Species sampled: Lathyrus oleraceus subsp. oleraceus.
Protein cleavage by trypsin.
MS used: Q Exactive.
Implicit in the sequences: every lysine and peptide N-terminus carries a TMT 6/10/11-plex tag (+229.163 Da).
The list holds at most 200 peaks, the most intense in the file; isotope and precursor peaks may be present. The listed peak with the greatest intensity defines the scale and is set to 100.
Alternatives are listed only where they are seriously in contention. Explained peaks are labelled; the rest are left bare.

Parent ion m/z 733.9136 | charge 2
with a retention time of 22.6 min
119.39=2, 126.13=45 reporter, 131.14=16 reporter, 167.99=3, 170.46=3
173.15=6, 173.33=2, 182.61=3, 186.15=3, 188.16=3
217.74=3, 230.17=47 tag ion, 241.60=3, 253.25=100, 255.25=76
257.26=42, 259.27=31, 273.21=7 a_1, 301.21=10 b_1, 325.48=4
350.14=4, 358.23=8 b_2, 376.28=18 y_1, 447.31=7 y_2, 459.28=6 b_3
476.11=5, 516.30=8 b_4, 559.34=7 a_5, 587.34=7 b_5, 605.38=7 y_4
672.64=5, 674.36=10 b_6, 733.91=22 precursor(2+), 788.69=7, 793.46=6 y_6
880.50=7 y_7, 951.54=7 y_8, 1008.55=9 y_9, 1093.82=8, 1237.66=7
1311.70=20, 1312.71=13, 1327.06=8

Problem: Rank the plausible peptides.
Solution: AGTGASTSGTAK
Certainty: almost certain, 99%

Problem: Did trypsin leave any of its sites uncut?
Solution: There are none.